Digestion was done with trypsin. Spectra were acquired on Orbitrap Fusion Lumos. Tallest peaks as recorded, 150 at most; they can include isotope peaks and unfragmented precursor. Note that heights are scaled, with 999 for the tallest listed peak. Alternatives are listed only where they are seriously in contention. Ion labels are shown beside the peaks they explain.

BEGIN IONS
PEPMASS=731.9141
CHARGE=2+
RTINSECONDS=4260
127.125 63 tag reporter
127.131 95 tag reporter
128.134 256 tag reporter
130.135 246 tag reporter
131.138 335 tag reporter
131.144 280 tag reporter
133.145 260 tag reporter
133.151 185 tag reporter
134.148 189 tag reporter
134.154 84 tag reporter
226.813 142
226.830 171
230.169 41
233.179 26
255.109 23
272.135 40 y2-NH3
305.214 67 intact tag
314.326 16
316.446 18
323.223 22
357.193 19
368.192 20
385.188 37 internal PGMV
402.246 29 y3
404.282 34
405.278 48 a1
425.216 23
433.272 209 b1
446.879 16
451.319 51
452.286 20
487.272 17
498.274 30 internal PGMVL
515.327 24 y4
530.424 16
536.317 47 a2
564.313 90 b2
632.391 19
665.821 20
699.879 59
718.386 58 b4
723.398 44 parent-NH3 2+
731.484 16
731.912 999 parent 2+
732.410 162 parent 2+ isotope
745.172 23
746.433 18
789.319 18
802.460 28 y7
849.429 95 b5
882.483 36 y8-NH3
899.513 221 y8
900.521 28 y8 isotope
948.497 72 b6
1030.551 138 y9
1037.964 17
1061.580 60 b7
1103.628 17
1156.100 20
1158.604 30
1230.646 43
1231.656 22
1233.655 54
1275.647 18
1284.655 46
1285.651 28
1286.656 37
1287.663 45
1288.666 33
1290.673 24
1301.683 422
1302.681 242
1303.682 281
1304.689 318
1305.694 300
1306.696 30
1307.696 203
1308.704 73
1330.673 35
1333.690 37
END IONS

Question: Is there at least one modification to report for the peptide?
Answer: Yes. On the peptide: a TMTpro tag on the N-terminus.

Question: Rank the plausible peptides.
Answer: [TMTpro]-QMPGMVLINR - 99%